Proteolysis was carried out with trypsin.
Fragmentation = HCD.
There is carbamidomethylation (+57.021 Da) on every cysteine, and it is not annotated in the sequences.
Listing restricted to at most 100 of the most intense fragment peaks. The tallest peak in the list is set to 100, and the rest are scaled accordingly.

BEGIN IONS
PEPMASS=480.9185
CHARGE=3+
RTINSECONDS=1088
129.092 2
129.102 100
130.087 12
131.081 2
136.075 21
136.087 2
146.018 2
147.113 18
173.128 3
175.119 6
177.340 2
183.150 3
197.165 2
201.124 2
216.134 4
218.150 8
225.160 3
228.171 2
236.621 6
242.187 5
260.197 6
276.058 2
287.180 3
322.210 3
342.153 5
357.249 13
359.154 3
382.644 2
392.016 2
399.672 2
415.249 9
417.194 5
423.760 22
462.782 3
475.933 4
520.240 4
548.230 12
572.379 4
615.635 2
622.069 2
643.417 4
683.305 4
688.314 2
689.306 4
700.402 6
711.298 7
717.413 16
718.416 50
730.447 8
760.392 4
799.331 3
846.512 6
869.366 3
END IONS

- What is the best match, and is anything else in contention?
  MREMYSASKPLK
Estimated probability: 0.90

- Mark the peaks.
  129.10: y1-H2O, 136.08: imm(Y), 147.11: y1, 357.25: y3, 130.09: y1-NH3, 548.23: b4, 730.45: y7, 711.30: b5, 260.20: y2, 242.19: y2-H2O, 417.19: b3, 643.42: y6, 572.38: y5, 683.31: a5, 520.24: a4, 322.21: y6++, 869.37: b7, 399.67: b6++

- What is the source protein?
  Adenosylhomocysteinase (Ahcy, P50247, Mus musculus), residues 35 to 46 (not unique: other genes encoding it, 2).

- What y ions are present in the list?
  y1, y2, y3, y5, y6 and y7.

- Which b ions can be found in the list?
  b3, b4, b5, b6 and b7.